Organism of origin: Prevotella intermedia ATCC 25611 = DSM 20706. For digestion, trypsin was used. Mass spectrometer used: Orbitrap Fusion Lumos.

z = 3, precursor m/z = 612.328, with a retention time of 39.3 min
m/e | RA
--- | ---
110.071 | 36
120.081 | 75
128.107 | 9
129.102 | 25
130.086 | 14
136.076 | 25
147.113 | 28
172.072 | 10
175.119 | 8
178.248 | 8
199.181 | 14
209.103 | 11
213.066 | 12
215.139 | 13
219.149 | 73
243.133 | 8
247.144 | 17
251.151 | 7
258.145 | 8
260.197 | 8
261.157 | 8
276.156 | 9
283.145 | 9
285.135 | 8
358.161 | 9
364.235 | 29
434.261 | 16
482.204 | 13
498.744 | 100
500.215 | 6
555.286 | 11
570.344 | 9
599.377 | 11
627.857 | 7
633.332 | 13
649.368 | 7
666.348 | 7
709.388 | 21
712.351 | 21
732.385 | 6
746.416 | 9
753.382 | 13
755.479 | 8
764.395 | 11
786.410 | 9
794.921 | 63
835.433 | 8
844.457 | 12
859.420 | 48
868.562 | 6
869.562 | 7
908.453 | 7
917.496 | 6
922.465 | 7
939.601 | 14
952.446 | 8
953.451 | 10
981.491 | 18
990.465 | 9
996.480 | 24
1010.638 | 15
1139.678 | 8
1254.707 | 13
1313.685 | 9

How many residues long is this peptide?
The peptide has 16 residues.

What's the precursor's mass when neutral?
1833.962 Da, obtained as 3 × (m/z − 1.00728).

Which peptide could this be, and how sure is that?
FVGNYDEAALRPLIEK (firm, 99%)

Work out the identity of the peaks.
120.081 [Imm-F] | 129.102 [y1-H2O] | 130.086 [y1-NH3] | 136.076 [Imm-Y] | 147.113 [y1] | 172.072 [int. GN] | 215.139 [int. IE-CO] | 219.149 [a2] | 243.133 [int. IE] | 247.144 [b2] | 258.145 [y2-H2O] | 276.156 [y2] | 570.344 [y10++] | 599.377 [y5] | 627.857 [y11++] | 709.388 [y12++] | 755.479 [y6] | 786.410 [y14-NH3++] | 794.921 [y14++] | 844.457 [y15++] | 868.562 [y7] | 939.601 [y8] | 1010.638 [y9] | 1139.678 [y10] | 1254.707 [y11]

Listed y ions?
y1, y2, y5, y6, y7, y8, y9, y10, y11, y12, y14 and y15.

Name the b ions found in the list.
b2.

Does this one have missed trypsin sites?
No missed cleavages.